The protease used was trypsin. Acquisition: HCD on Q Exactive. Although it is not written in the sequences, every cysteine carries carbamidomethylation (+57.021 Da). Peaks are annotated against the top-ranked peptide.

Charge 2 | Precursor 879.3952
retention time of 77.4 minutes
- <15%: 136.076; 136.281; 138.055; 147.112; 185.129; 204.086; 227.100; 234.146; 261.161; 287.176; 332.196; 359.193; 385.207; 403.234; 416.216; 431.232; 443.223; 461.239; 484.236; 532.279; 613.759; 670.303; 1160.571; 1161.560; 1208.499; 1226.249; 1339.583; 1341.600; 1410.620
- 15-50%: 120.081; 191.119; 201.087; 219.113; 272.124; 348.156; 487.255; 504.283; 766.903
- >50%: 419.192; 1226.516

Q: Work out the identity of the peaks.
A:
ion	m/z
y11	1226.516
b4	419.192
b2	219.113
F immonium	120.081
b3	348.156
int(AEA)	272.124
int(AE)	201.087
a2	191.119
a5	504.283
int(AEAL)	385.207
y6	670.303
y11^2	613.759
b5	532.279
y11-H2O	1208.499
y1	147.112
y13	1410.620
Y immonium	136.076
y4	484.236
y12	1339.583
int(AL)	185.129
y2	234.146

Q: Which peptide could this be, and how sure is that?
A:
1. FAEALPSNEEGESYSK 99%